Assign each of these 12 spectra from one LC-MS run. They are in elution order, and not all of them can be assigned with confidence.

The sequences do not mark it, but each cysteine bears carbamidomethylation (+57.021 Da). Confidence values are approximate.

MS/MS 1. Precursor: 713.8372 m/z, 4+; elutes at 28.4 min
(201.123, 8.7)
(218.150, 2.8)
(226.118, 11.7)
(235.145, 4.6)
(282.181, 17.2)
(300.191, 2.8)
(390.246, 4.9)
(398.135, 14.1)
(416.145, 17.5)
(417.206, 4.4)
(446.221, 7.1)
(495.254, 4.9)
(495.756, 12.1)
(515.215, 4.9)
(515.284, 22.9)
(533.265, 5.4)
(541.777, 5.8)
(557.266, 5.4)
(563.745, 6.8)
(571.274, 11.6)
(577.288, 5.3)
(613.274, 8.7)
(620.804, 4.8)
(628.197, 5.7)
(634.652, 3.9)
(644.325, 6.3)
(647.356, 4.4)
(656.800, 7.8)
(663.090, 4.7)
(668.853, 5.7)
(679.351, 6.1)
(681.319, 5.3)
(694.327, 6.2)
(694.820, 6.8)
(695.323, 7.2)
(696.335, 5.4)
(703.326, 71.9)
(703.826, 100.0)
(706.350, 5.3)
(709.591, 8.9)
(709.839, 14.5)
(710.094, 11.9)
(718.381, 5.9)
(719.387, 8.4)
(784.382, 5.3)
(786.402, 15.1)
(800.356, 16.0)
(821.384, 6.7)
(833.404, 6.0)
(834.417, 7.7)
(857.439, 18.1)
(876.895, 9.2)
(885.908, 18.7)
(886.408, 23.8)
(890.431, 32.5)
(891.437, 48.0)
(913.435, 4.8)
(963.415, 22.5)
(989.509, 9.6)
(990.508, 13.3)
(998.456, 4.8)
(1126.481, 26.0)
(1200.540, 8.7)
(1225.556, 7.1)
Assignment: no reliable match

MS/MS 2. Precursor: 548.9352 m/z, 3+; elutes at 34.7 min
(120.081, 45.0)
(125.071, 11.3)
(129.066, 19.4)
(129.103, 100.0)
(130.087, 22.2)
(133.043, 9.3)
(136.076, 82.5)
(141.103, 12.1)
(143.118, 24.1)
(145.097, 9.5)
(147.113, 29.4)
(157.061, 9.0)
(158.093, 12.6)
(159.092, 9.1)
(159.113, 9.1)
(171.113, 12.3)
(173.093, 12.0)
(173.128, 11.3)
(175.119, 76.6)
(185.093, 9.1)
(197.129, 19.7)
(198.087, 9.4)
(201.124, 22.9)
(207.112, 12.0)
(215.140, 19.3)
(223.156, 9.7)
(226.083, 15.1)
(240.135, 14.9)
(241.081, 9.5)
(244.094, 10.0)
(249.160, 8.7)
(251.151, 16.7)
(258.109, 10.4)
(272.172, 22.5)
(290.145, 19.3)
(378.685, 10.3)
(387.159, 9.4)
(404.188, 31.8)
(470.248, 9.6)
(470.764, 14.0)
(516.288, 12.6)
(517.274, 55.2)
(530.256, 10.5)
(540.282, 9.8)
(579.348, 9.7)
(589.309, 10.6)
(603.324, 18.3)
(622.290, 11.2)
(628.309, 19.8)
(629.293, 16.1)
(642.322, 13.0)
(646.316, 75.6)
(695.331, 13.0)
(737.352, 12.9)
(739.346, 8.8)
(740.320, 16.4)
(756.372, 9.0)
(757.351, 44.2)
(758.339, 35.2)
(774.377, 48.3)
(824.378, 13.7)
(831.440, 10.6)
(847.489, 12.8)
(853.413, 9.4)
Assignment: (ac)-SNEKQELQELNDR (probable, 90%)
Modified residues: acetylation on the N-terminus | Elemental formula: C66H109N21O28 | Mass error: +5.3 ppm
Peak assignments:
175.12 → y1
290.15 → y2
404.19 → y3
517.27 → y4
646.32 → y5
774.38 → y6
244.09 → b2
629.29 → b5
758.34 → b6
158.09 → y1-NH3
387.16 → y3-NH3
628.31 → y5-H2O
756.37 → y6-H2O
757.35 → y6-NH3
378.69 → y6-H2O^2
226.08 → b2-H2O
740.32 → b6-H2O
853.41 → b7-H2O

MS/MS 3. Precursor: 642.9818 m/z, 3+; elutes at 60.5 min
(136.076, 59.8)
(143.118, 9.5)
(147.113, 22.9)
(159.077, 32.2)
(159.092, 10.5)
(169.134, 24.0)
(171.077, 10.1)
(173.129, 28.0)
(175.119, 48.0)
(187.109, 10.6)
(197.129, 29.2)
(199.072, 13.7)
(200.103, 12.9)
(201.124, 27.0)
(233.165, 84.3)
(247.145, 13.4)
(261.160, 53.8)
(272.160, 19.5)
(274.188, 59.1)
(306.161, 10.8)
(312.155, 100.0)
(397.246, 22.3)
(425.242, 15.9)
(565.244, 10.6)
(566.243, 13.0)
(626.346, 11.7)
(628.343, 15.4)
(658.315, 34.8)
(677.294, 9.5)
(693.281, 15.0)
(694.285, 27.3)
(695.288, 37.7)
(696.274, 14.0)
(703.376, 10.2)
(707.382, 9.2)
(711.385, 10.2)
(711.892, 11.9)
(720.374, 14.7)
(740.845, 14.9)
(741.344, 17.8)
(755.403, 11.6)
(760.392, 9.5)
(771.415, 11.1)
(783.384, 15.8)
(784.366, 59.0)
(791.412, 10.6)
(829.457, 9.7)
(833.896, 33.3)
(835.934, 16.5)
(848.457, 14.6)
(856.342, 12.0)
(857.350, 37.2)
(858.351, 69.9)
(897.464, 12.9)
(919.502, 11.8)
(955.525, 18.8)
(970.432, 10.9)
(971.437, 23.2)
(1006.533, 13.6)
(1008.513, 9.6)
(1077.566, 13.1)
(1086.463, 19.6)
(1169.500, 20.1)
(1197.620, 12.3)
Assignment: LFVSGACDASAKLW(diox)DVR (probable, 85%)
Modified residues: dioxidation on W14 | Elemental formula: C84H131N23O27S | Mass error: -3.6 ppm
Peak assignments:
175.12 → y1
274.19 → y2
720.37 → y5
848.46 → y6
919.50 → y7
1006.53 → y8
1077.57 → y9
740.85 → y13^2
784.37 → y14^2
833.90 → y15^2
261.16 → b2
233.17 → a2
159.09 → imm(W)
741.34 → y13^2 M+1

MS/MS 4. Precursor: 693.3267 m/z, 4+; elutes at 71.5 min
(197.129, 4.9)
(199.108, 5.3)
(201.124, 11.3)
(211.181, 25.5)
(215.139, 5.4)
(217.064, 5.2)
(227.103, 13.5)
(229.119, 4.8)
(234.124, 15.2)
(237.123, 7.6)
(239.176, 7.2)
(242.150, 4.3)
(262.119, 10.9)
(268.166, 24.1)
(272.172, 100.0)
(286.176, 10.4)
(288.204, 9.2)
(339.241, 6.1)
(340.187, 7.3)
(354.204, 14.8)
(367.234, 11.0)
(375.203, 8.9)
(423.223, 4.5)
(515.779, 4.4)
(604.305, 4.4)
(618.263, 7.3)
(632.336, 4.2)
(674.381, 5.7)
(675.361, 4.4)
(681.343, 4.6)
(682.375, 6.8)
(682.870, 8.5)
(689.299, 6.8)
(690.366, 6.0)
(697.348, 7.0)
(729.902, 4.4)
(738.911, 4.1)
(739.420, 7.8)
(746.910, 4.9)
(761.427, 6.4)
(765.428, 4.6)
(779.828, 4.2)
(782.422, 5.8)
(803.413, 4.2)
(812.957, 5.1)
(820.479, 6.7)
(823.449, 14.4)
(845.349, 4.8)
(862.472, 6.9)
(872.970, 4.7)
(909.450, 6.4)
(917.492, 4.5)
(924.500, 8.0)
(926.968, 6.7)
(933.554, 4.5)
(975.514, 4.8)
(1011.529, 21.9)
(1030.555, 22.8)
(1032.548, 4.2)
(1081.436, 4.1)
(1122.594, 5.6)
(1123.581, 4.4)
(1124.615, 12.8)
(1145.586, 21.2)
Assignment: ALTVPELTQQMFDSKNM(ox)MAACDPR (probable, 85%)
Modified residues: oxidation on M17 | Elemental formula: C115H188N32O39S4 | Mass error: +6.6 ppm
Peak assignments:
272.17 → y2
618.26 → y5
689.30 → y6
1081.44 → y9
779.83 → y13^2
845.35 → y14^2
286.18 → b3
268.17 → b3-H2O
367.23 → b4-H2O
340.19 → PEL internal
697.35 → PELTQQ internal

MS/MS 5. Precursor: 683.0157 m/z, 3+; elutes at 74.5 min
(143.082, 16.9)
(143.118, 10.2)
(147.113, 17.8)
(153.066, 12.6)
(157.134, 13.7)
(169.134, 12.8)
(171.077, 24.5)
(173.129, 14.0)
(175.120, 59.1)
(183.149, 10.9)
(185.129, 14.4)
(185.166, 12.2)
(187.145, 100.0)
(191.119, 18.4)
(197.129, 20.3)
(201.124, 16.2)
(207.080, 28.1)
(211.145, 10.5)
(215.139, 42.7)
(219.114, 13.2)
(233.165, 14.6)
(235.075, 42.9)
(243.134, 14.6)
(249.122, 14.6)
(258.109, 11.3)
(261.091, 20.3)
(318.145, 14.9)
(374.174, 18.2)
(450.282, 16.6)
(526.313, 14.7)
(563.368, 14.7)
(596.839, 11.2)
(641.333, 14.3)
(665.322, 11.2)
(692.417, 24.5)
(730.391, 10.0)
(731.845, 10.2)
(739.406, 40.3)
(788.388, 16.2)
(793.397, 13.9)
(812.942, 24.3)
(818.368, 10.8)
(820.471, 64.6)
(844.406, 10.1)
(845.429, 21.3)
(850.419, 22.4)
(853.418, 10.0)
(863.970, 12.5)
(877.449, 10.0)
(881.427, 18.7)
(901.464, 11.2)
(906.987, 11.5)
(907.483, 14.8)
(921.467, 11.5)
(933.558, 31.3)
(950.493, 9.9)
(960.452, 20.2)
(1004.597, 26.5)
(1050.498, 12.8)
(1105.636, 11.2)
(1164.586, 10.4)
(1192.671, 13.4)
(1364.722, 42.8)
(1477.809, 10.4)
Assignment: M(ox)SSTFIGN(deam)STAIQELFKR (confident, 98%)
Modified residues: oxidation on M1 and deamidation on N8 | Elemental formula: C89H143N23O30S | Mass error: +7.8 ppm
Peak assignments:
175.12 → y1
450.28 → y3
563.37 → y4
692.42 → y5
820.47 → y6
933.56 → y7
1004.60 → y8
1105.64 → y9
1192.67 → y10
596.84 → y10^2
1364.72 → y12
1477.81 → y13
739.41 → y13^2
812.94 → y14^2
906.99 → y16^2
950.49 → y17^2
235.08 → b2
171.08 → b2-CH4SO
258.11 → b3-CH4SO
207.08 → a2
907.48 → y16^2 M+1

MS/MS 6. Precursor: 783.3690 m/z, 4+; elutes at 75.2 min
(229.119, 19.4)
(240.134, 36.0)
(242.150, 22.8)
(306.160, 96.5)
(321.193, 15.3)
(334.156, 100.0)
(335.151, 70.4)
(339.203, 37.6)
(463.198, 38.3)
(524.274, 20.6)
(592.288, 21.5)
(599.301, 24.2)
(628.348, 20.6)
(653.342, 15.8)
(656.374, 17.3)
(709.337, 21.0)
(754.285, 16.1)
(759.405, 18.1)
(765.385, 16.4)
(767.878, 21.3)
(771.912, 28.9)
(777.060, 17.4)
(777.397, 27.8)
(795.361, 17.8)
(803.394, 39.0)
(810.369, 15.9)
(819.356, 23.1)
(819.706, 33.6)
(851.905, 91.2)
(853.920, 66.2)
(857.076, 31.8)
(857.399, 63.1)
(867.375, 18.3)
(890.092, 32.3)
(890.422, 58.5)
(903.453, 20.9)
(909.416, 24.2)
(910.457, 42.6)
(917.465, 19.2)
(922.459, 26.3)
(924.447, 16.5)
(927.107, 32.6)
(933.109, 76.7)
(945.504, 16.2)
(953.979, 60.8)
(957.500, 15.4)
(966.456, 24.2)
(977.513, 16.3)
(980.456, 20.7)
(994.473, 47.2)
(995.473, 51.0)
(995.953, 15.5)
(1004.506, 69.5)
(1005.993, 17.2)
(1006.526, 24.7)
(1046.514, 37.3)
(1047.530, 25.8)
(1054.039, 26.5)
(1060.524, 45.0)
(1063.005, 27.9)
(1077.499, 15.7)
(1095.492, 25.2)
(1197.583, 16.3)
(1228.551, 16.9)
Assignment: FWEVISDEHGIDPTGTYHGDSDLQLE(me)R (unlikely, 25%)
Peak assignments:
1046.51 → y9
592.29 → y10^2
851.91 → y15^2
909.42 → y16^2
994.47 → y18^2
1063.01 → y19^2
1228.55 → y22^2
857.08 → y23^3
890.09 → y24^3
933.11 → y25^3
334.16 → b2
463.20 → b3
306.16 → a2
890.42 → y24^3 M+1

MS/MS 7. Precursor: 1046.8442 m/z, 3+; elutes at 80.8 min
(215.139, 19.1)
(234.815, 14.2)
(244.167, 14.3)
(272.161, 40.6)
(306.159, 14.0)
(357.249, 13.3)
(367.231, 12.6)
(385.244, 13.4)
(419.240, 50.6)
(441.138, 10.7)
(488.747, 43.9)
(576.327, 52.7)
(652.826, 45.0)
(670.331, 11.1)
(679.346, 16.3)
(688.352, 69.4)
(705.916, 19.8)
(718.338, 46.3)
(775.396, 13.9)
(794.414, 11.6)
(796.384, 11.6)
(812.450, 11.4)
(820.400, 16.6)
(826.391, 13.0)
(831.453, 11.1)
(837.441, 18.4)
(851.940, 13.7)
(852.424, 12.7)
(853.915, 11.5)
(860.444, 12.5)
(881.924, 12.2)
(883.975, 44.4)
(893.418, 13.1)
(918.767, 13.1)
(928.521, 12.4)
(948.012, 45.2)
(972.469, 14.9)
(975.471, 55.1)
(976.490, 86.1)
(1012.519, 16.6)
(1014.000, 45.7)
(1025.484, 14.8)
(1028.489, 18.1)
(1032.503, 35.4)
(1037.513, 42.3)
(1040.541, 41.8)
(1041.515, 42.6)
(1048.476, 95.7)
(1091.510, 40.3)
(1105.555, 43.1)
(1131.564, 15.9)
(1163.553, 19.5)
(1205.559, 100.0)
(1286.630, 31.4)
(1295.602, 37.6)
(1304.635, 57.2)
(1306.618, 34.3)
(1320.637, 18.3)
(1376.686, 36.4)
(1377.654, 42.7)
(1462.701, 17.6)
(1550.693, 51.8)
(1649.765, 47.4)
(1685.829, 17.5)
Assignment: TLGLYGKDQQ(deam)EAALVDMVNDGVEDLRCK (possible, 60%) / TLGLYGKDQ(deam)QEAALVDMVNDGVEDLRCK (unlikely, 30%)
Protein match: Glutathione S-transferase P (GSTP1, P09211) | Position in protein: 76-103
Peak assignments, assuming the first:
576.33 → y4
820.40 → y6
488.75 → y8^2
1091.51 → y9
1205.56 → y10
1304.64 → y11
652.83 → y11^2
718.34 → y12^2
1550.69 → y13
1649.77 → y14
881.92 → y15^2
1377.65 → y24^2
1462.70 → y26^2
975.47 → y26^3
215.14 → b2
272.16 → b3
385.24 → b4
1105.56 → b10
1376.69 → b13
852.42 → b16^2
1286.63 → y11-H2O
367.23 → b4-H2O
1685.83 → b16-H2O
244.17 → a3
357.25 → a4

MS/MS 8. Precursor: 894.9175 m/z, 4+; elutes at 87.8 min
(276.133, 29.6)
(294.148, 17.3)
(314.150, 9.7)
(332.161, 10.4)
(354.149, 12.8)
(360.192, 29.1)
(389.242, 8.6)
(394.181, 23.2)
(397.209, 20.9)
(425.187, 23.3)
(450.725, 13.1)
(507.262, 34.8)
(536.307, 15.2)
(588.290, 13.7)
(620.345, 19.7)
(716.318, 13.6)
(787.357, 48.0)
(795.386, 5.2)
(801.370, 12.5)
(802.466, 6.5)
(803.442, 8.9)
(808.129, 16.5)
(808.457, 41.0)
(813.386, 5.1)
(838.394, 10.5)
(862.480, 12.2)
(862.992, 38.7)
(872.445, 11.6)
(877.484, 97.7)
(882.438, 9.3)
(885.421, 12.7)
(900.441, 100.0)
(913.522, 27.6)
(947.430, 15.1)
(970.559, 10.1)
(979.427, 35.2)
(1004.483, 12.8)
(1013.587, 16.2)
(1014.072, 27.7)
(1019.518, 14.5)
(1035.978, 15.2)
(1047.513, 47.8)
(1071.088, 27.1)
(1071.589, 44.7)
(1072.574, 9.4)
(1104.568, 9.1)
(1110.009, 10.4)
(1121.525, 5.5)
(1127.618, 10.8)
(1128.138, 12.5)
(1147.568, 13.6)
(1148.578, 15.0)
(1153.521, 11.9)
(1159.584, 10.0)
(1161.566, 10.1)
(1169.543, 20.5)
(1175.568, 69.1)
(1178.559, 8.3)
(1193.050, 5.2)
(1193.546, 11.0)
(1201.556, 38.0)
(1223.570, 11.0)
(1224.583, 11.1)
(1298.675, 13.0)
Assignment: (+26)-FRCPEALFQPSFLGMESCGIHETTFNSIM(ox)K (unlikely, 35%)
Peak assignments:
294.15 → y2
1223.57 → y10
979.43 → y17^2
1035.98 → y18^2
1201.56 → y21^2
801.37 → y21^3
716.32 → b5
787.36 → b6
394.18 → b6^2
900.44 → b7
450.73 → b7^2
1047.51 → b8
1175.57 → b9
588.29 → b9^2
1159.58 → y10-CH4SO
947.43 → y17-CH4SO^2
1169.54 → y21-CH4SO^2
1193.05 → y21-NH3^2
882.44 → b7-H2O
872.45 → a7
1019.52 → a8
1147.57 → a9
314.15 → PSF-H2O internal
332.16 → PSF internal
1148.58 → a9 M+1
1193.55 → y21-NH3^2 M+1
1224.58 → y10 M+1

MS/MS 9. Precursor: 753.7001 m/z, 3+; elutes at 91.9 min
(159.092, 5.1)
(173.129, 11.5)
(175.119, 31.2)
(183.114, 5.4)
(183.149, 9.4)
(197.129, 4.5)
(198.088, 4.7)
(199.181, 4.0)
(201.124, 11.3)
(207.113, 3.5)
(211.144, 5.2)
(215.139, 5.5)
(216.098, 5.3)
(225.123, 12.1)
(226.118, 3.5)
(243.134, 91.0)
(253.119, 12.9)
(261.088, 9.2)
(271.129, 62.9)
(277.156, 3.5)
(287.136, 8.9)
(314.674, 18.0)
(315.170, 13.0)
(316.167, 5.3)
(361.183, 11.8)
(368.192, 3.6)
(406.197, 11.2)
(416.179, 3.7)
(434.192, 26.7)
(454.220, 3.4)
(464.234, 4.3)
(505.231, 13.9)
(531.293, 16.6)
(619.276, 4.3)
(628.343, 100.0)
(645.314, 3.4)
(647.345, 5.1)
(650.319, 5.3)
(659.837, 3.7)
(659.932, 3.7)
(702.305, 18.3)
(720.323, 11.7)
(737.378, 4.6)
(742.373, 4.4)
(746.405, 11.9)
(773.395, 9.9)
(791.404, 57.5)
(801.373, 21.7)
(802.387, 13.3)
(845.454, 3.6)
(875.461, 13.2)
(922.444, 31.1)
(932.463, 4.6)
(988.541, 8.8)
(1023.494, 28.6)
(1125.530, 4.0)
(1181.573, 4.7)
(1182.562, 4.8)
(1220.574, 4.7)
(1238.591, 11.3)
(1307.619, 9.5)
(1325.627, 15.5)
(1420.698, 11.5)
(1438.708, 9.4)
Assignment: (ac)-DLYANTVLSGGSTM(ox)YPGIADR (probable, 90%)
Modified residues: acetylation on the N-terminus and oxidation on M14 | Elemental formula: C97H151N25O35S | Mass error: +11.5 ppm | Protein match: Beta-actin-like protein 2 (ACTBL2, Q562R1) | Position in protein: 293-313
Peak assignments:
175.12 → y1
361.18 → y3
531.29 → y5
628.34 → y6
314.67 → y6^2
791.40 → y7
271.13 → b2
434.19 → b3
505.23 → b4
619.28 → b5
720.32 → b6
932.46 → b8
1220.57 → b12
773.40 → y7-H2O
253.12 → b2-H2O
416.18 → b3-H2O
702.31 → b6-H2O
801.37 → b7-H2O
243.13 → a2
406.20 → a3
173.13 → TV-CO internal
183.11 → TV-H2O internal
198.09 → NT-H2O internal
201.12 → TV internal
216.10 → NT internal
277.16 → LY internal
287.14 → ANT internal

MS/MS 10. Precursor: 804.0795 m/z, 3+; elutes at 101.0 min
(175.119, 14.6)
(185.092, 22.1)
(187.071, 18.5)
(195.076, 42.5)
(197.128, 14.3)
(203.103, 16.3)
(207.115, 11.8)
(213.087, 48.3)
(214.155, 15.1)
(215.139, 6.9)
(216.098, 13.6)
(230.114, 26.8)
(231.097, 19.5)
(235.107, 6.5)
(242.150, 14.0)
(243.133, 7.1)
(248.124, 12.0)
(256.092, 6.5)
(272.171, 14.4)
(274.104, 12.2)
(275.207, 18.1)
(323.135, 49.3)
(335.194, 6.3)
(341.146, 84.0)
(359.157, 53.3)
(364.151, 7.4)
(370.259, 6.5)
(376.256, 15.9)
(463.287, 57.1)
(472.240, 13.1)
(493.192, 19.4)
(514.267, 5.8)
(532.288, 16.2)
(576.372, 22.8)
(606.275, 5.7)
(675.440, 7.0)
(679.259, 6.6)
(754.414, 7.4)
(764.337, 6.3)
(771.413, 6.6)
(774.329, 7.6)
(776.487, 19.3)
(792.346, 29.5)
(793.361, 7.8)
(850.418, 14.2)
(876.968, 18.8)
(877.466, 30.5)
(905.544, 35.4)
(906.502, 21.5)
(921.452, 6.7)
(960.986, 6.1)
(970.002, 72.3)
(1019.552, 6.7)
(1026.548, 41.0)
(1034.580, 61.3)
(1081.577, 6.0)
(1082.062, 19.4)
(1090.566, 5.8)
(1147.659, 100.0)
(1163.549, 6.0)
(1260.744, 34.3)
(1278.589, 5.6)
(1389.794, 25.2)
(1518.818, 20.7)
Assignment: (ac)-TSQIGESFEEILEETVISTKK (probable, 90%)
Modified residues: acetylation on the N-terminus | Elemental formula: C105H172N24O40 | Mass error: +0.2 ppm | Protein match: Alpha-internexin (INA, Q16352) | Position in protein: 463-483
Peak assignments:
275.21 → y2
376.26 → y3
463.29 → y4
576.37 → y5
675.44 → y6
776.49 → y7
1034.58 → y9
1147.66 → y10
1260.74 → y11
1389.79 → y12
1518.82 → y13
876.97 → y15^2
970.00 → y17^2
1026.55 → y18^2
1090.57 → y19^2
231.10 → b2
359.16 → b3
472.24 → b4
960.99 → y17-H2O^2
1081.58 → y19-H2O^2
1082.06 → y19-NH3^2
213.09 → b2-H2O
341.15 → b3-H2O
203.10 → a2
187.07 → GE internal
207.12 → SF-CO internal
214.16 → QI-CO internal
215.14 → EI-CO internal
216.10 → SQ internal
235.11 → SF internal
242.15 → QI internal
243.13 → EI internal
256.09 → GES-H2O internal
274.10 → GES internal
364.15 → ESF internal
493.19 → ESFE internal
877.47 → y15^2 M+1

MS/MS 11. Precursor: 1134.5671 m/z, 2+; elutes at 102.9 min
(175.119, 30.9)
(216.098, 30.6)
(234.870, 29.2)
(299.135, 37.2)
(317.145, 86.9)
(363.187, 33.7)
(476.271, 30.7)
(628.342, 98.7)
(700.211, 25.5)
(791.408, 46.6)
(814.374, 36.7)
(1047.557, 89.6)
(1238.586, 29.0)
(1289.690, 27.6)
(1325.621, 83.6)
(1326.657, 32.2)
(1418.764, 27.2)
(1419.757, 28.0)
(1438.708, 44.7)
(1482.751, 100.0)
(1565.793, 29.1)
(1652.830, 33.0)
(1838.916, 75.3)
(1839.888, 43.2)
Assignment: TSQIGESFEEILEETVIS(fo)TK (unlikely, 30%) / TSQIGESFEEILEETVIST(fo)K (unlikely, 10%)
Peak assignments, assuming the first:
363.19 → y3
476.27 → y4
1047.56 → y9
1289.69 → y11
1565.79 → y13
1652.83 → y14
317.15 → b3
299.14 → b3-H2O

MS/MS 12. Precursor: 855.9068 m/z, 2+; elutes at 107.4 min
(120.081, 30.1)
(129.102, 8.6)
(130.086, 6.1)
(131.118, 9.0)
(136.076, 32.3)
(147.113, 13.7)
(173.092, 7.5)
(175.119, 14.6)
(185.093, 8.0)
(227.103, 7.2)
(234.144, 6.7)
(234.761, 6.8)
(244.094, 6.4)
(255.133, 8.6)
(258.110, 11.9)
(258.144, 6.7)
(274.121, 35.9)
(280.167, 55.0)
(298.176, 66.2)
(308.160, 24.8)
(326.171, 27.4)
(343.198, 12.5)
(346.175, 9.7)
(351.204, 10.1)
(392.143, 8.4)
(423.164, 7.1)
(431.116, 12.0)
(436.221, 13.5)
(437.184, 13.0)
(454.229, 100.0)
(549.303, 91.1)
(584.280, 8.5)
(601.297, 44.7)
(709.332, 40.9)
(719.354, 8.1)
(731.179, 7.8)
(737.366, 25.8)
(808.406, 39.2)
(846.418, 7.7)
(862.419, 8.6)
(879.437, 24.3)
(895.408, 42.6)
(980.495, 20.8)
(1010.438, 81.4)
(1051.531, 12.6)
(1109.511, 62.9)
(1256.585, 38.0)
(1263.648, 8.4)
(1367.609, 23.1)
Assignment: HSVQFVDWCPTGFK isolated at M+3 (confident, 99%)
Modified residues: only the fixed ones | Elemental formula: C79H110N20O21S | Protein match: Tubulin alpha chain-like 3 (TUBAL3, A6NHL2) | Position in protein: 346-359
Peak assignments:
147.11 → y1
351.20 → y3
549.30 → y5
709.33 → y6
895.41 → y7
1010.44 → y8
1109.51 → y9
1256.59 → y10
129.10 → y1-H2O
130.09 → y1-NH3
1367.61 → y11-NH3
120.08 → imm(F)

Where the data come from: Organisms in this study: Homo sapiens and Mus musculus. Conditions of this sample: strain: hiPSC-derived induced neurons; material: induced neurons; time: 3 weeks; extract: postsynaptic density fraction. The peptides result from digestion with trypsin. The fragmentation method was HCD, and the measurements were made on Q Exactive.